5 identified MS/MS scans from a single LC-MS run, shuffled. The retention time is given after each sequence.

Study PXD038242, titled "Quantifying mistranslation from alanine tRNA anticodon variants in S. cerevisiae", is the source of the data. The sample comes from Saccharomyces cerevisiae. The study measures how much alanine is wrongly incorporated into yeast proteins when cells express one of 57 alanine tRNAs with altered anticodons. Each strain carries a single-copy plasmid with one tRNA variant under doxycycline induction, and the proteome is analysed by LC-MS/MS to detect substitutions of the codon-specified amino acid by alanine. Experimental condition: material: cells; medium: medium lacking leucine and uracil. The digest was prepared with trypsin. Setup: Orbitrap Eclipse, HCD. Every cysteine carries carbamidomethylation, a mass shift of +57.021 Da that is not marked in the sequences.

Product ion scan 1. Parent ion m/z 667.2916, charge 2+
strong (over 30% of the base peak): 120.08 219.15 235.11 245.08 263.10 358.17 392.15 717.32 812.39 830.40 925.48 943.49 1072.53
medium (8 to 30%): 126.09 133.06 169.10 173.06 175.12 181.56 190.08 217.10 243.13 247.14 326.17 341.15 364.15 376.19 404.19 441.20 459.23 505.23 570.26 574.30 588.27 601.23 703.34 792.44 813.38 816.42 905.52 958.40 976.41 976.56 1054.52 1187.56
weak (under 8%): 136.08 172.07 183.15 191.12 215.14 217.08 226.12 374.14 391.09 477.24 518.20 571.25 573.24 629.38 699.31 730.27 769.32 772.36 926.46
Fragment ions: 120.08 (imm. F) | 133.06 (y1) | 172.07 (y2-H2O) | 173.06 (y2-NH3) | 190.08 (y2) | 219.15 (a2) | 247.14 (b2) | 341.15 (y4-NH3) | 358.17 (y4) | 376.19 (b3) | 518.20 (y5) | 958.40 (y9) | 976.41 (b8)
ID: FVEPIDDCPAGN (0.99)
tR = 45.2 min

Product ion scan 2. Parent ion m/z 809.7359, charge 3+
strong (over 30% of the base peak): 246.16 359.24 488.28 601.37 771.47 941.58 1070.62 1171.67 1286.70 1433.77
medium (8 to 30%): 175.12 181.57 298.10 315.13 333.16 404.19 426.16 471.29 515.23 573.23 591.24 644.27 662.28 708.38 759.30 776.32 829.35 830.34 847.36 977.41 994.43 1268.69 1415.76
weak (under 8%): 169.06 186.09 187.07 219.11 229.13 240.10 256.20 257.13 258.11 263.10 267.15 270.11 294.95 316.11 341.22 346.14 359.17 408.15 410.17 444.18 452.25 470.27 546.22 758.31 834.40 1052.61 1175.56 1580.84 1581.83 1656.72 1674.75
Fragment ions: 169.06 (b2-H2O) | 175.12 (y1) | 186.09 (AN internal) | 187.07 (b2) | 219.11 (FA internal) | 229.13 (y2-NH3) | 240.10 (EQ-H2O internal) | 246.16 (y2) | 257.13 (ANA internal) | 258.11 (EQ internal) | 263.10 (FD internal) | 298.10 (b3-H2O) | 315.13 (GEQ internal) | 316.11 (b3) | 333.16 (FAN internal) | 341.22 (K(ac)K(ac) internal) | 359.24 (y3) | 404.19 (FANA internal) | 410.17 (FFD internal) | 426.16 (b4-H2O) | 444.18 (b4) | 470.27 (y4-H2O) | 471.29 (y7^2) | 488.28 (y4) | 573.23 (b5-H2O) | 591.24 (b5) | 601.37 (y5) | 644.27 (b6-H2O) | 662.28 (b6) | 708.38 (y11-H2O^2) | 758.31 (b7-H2O) | 759.30 (b7-NH3) | 771.47 (y6) | 776.32 (b7) | 829.35 (b8-H2O) | 830.34 (b8-NH3) | 847.36 (b8) | 941.58 (y7) | 977.41 (b9-NH3) | 994.43 (b9) | 1052.61 (y8-H2O) | 1070.62 (y8) | 1171.67 (y9) | 1268.69 (y10-H2O) | 1286.70 (y10) | 1415.76 (y11-H2O) | 1433.77 (y11) | 1580.84 (y12) | 1581.83 (y12 M+1) | 1656.72 (b14)
ID: EGEQFANAFFDTEK(ac)K(ac)IEIAR (0.90)
tR = 86.4 min

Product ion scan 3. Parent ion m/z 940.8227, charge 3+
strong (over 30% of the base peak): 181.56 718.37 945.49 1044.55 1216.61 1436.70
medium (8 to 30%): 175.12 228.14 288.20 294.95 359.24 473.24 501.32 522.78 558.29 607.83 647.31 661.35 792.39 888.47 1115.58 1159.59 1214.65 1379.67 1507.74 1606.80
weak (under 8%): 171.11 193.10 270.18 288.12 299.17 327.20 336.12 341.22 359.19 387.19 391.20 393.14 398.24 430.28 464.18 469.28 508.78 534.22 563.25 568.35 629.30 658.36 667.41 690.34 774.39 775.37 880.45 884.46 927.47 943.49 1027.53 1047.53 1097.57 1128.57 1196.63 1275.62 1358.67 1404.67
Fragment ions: 171.11 (VA internal) | 175.12 (y1) | 228.14 (GK(ac) internal) | 270.18 (K(ac)V internal) | 288.12 (b3) | 288.20 (y2) | 299.17 (AGK(ac) internal) | 327.20 (GK(ac)V internal) | 336.12 (YGD internal) | 341.22 (K(ac)VA internal) | 359.19 (a4) | 359.24 (y3) | 387.19 (b4) | 391.20 (VAGY internal) | 393.14 (GYGD internal) | 398.24 (AGK(ac)V internal) | 430.28 (y4) | 473.24 (b9^2) | 501.32 (y5) | 522.78 (b10^2) | 534.22 (b5) | 558.29 (b11^2) | 607.83 (b12^2) | 629.30 (b6-H2O) | 647.31 (b6) | 661.35 (y6) | 690.34 (y13^2) | 718.37 (y7) | 775.37 (b8) | 880.45 (y18-NH3^2) | 888.47 (y8) | 927.47 (b9-H2O) | 945.49 (y9) | 1097.57 (b11-H2O) | 1115.58 (b11) | 1159.59 (y11) | 1196.63 (b12-H2O) | 1214.65 (b12) | 1216.61 (y12) | 1379.67 (y13) | 1436.70 (y14) | 1507.74 (y15) | 1606.80 (y16)
ID: ATDVM(ox)LAGK(ac)VAVVAGYGDVGK(ac)GCAAALR (0.90)
tR = 79.6 min

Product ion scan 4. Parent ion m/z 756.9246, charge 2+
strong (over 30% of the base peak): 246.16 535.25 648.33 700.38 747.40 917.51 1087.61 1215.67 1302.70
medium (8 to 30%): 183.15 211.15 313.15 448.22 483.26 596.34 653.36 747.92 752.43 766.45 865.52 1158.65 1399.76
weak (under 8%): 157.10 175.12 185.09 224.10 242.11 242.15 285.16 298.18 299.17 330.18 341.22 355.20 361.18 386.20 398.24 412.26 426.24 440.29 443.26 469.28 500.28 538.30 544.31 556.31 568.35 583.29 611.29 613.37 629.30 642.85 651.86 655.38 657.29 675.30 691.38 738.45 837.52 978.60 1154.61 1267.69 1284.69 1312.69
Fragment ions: 157.10 (PS-CO internal) | 175.12 (y1) | 183.15 (a2) | 185.09 (PS internal) | 211.15 (b2) | 224.10 (PSG-H2O internal) | 242.11 (PSG internal) | 242.15 (AK(ac) internal) | 246.16 (y2) | 298.18 (b3) | 299.17 (GAK(ac) internal) | 313.15 (PSGA internal) | 341.22 (K(ac)K(ac) internal) | 355.20 (b4) | 361.18 (y3) | 386.20 (SGAK(ac) internal) | 398.24 (a5) | 412.26 (AK(ac)K(ac) internal) | 426.24 (b5) | 440.29 (K(ac)K(ac)V internal) | 448.22 (y4) | 469.28 (GAK(ac)K(ac) internal) | 483.26 (PSGAK(ac) internal) | 535.25 (y5) | 544.31 (y9^2) | 568.35 (a6) | 596.34 (b6) | 642.85 (y12-H2O^2) | 648.33 (y6) | 651.86 (y12^2) | 653.36 (PSGAK(ac)K(ac) internal) | 691.38 (y13-H2O^2) | 700.38 (y13^2) | 738.45 (a7) | 747.40 (y7) | 747.92 (parent-H2O^2) | 766.45 (b7) | 837.52 (a8) | 865.52 (b8) | 917.51 (y8) | 978.60 (b9) | 1087.61 (y9) | 1158.65 (y10) | 1215.67 (y11) | 1267.69 (b12) | 1284.69 (y12-H2O) | 1302.70 (y12) | 1399.76 (y13)
ID: LPSGAK(ac)K(ac)VISSDAR (0.90)
tR = 43.2 min

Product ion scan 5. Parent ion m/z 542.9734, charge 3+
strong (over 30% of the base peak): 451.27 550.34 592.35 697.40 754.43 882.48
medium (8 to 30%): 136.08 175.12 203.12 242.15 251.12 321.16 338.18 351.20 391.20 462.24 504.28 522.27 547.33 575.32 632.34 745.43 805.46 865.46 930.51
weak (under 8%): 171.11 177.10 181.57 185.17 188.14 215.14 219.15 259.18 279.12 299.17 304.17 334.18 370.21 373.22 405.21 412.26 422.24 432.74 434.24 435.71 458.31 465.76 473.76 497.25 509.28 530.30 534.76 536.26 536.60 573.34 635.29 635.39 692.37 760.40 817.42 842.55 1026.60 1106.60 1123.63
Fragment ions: 136.08 (imm. Y) | 171.11 (b2) | 175.12 (y1) | 242.15 (K(ac)A internal) | 299.17 (K(ac)Q internal) | 304.17 (GFV internal) | 321.16 (y2-NH3) | 334.18 (b3) | 338.18 (y2) | 370.21 (AK(ac)Q internal) | 373.22 (b6^2) | 391.20 (GYK(ac) internal) | 405.21 (YK(ac)A internal) | 412.26 (K(ac)AK(ac) internal) | 434.24 (y3-NH3) | 451.27 (y3) | 462.24 (GYK(ac)A internal) | 465.76 (b8^2) | 504.28 (b4) | 547.33 (a5) | 550.34 (y4) | 575.32 (b5) | 697.40 (y5) | 745.43 (b6) | 754.43 (y6) | 865.46 (y7-NH3) | 882.48 (y7) | 930.51 (b8) | 1106.60 (y9-NH3) | 1123.63 (y9)
ID: LGYK(ac)AK(ac)QGFVIYR (0.90)
tR = 62.9 min